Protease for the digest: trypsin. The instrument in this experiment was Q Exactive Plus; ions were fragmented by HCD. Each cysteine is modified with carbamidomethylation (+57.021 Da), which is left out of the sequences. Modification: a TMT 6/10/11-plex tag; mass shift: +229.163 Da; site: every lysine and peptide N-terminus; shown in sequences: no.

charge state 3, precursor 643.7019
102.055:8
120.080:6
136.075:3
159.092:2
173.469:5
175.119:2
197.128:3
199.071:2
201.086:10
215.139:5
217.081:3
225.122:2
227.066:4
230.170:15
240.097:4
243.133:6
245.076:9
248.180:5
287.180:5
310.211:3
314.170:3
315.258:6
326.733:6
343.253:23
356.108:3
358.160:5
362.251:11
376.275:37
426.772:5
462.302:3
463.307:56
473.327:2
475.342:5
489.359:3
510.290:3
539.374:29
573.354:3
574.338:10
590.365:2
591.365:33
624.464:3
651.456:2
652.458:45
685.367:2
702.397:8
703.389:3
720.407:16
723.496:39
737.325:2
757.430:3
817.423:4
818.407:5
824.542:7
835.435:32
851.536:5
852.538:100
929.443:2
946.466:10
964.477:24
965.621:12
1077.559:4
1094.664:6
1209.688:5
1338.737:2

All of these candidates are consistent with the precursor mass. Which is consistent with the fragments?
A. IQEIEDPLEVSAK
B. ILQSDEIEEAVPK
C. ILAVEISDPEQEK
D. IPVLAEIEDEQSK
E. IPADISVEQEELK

D, which is IPVLAEIEDEQSK. Number of matched b and y ions: 2 for A, 3 for B, 2 for C, 16 for D and 3 for E.

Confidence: confident
Ion assignments: {"376.28": "y1", "463.31": "y2", "591.37": "y3", "720.41": "y4", "835.44": "y5", "964.48": "y6", "1077.56": "y7", "343.25": "b1", "539.37": "b3", "652.46": "b4", "723.50": "b5", "852.54": "b6", "965.62": "b7", "1094.66": "b8", "1209.69": "b9", "1338.74": "b10", "573.35": "y3-H2O", "574.34": "y3-NH3", "287.18": "y3-H2O^2", "702.40": "y4-H2O", "817.42": "y5-H2O", "818.41": "y5-NH3", "946.47": "y6-H2O", "315.26": "a1", "624.46": "a4", "824.54": "a6", "197.13": "internal PV", "201.09": "internal AE", "215.14": "internal EI-CO", "217.08": "internal ED-CO", "225.12": "internal EI-H2O", "227.07": "internal ED-H2O", "243.13": "internal EI", "245.08": "internal ED", "310.21": "internal PVL", "314.17": "internal LAE", "358.16": "internal IED", "510.29": "internal PVLAE", "102.06": "E immonium", "230.17": "cleaved tag"}